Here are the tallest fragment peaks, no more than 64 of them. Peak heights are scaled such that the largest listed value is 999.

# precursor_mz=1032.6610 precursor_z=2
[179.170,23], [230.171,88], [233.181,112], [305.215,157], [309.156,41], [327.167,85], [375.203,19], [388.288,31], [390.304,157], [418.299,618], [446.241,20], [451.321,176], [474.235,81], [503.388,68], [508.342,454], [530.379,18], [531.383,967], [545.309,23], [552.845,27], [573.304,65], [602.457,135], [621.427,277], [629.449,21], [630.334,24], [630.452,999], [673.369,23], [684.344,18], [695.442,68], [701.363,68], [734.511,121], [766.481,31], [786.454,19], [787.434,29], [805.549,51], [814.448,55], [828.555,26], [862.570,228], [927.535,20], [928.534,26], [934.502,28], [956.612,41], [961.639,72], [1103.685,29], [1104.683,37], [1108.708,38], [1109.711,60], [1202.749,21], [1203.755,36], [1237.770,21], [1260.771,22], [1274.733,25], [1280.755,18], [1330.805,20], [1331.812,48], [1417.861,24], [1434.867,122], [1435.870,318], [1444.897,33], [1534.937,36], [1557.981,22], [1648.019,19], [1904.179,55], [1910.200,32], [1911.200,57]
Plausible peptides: {"(+304.21)-LLVPTQFVGAIIGK(+304.21)": 0.85, "(+304.21)-ILVPTQFVGAIIGK(+304.21)": 0.15}
I/L variants: identical fragment masses.
Chemical formula: C86[13C]14H168N18[15N]4O23
Calculated monoisotopic mass: 2063.3004 Da
Explained intensity: 76%
Peak identities for the first candidate: 305.215 -> intact tag, 309.156 -> internal-PTQ-H2O, 327.167 -> internal-PTQ, 375.203 -> internal-QFV, 390.304 -> a1, 418.299 -> b1, 451.321 -> y1, 474.235 -> internal-PTQF, 503.388 -> a2, 508.342 -> y2, 531.383 -> b2, 573.304 -> internal-PTQFV, 602.457 -> a3, 621.427 -> y3, 630.452 -> b3, 734.511 -> y4, 805.549 -> y5, 828.555 -> b5, 862.570 -> y6, 956.612 -> b6, 961.639 -> y7, 1103.685 -> b7, 1104.683 -> b7 M+1, 1108.708 -> y8, 1202.749 -> b8, 1330.805 -> b10, 1434.867 -> y11

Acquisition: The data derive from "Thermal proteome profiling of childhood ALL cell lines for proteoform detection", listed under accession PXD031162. The sample originates from Homo sapiens. The sample: material: cells; health: childhood B cell precursor acute lymphoblastic leukemia; extract: soluble protein after heat treatment; fraction: 56. Digestion protease: trypsin. Instrument used: Q Exactive HF. Fragmentation used: HCD.